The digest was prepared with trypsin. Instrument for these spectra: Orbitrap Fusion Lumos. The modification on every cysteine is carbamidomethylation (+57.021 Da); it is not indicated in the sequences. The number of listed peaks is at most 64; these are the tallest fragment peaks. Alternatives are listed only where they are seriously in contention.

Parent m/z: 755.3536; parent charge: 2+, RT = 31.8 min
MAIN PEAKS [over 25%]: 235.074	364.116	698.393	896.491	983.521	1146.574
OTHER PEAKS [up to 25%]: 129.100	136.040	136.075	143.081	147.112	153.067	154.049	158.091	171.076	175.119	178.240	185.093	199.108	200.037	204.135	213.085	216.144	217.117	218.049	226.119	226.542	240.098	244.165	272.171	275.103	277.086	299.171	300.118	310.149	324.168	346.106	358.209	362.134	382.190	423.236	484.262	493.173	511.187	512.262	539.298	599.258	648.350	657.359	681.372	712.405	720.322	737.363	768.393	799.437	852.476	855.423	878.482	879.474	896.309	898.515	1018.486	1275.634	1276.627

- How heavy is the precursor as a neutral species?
  From (m/z − 1.00728) × 2 we get 1508.693 Da.

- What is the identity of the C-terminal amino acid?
  Lysine, i.e. K.

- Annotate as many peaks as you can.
  147.11 (y1+ +K); 204.14 (y2+ +G); 358.21 (y4+ +PG); 698.39 (y7+ +PSR); 799.44 (y8+ +T); 896.49 (y9+ +P); 983.52 (y10+ +S); 1146.57 (y11+ +Y); 1275.63 (y12+ +E); 235.07 (b2+ +SM[+15.9949]); 364.12 (b3+ +E); 681.37 (y7-NH3+); 878.48 (y9-H2O+); 879.47 (y9-NH3+); 171.08 (b2-CH4SO+); 300.12 (b3-CH4SO+); 346.11 (b3-H2O+); 185.09 (int(SP)); 199.11 (int(PT)); 277.09 (int(M[+15.9949]E)); 136.08 (imm. Y); 1276.63 (y12+ M+1)

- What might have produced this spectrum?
  SM[+15.9949]EYSPTPSRPGGK 99%

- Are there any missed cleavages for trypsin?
  Zero.

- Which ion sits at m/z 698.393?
  m/z 698.393 corresponds to y7+, i.e. the last 7 residues (PSRPGGK), charge 1+.

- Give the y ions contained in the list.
  y1, y2, y4, y7, y8, y9, y10, y11 and y12.

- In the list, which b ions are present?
  b2 and b3.